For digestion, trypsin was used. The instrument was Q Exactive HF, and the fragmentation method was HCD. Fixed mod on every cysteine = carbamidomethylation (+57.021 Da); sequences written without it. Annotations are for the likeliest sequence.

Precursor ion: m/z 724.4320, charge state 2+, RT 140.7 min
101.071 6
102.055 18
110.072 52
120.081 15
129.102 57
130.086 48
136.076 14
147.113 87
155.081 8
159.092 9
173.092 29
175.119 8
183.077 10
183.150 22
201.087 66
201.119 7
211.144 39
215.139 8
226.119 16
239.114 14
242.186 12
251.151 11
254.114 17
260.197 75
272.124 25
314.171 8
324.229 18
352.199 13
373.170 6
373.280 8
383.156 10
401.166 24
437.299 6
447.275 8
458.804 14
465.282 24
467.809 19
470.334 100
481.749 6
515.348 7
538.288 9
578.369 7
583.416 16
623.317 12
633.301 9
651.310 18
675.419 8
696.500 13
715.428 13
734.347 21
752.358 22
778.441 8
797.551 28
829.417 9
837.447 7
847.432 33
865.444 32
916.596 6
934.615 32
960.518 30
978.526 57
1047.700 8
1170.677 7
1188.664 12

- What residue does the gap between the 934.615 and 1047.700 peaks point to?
  Observed 113.085, residue mass 113.084, matched to leucine or isoleucine (L/I).

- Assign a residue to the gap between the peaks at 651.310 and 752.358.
  The match is threonine (T): gap 101.048, residue mass 101.048.

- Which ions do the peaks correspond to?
  102.055 [a1] | 110.072 [imm(H)] | 129.102 [y1-H2O] | 130.086 [y1-NH3] | 147.113 [y1] | 173.092 [a2] | 183.077 [b2-H2O] | 183.150 [internal-LP-CO] | 201.087 [b2] | 211.144 [internal-LP] | 215.139 [internal-TL] | 239.114 [internal-HT] | 242.186 [y2-H2O] | 251.151 [internal-LH] | 254.114 [b3-H2O] | 260.197 [y2] | 272.124 [b3] | 314.171 [internal-AEL] | 324.229 [internal-LLP] | 352.199 [internal-LHT] | 373.170 [a4] | 373.280 [y3] | 383.156 [b4-H2O] | 401.166 [b4] | 458.804 [y8-H2O 2+] | 465.282 [internal-LHTL] | 467.809 [y8 2+] | 470.334 [y4] | 515.348 [y9-H2O 2+] | 538.288 [b10 2+] | 583.416 [y5] | 623.317 [a6] | 633.301 [b6-H2O] | 651.310 [b6] | 696.500 [y6] | 715.428 [parent-H2O 2+] | 734.347 [b7-H2O] | 752.358 [b7] | 797.551 [y7] | 837.447 [a8] | 847.432 [b8-H2O] | 865.444 [b8] | 916.596 [y8-H2O] | 934.615 [y8] | 960.518 [b9-H2O] | 978.526 [b9] | 1047.700 [y9] | 1188.664 [b11]

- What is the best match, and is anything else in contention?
  1) EAAELHTLLPLLK - confident

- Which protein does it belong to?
  Peroxiredoxin-like 2A (CELE_R53.5, Q22020, Caenorhabditis elegans), residues 88 to 100.

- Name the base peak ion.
  mz=470.334; ion=y4; description=the last 4 residues (PLLK), charge 1+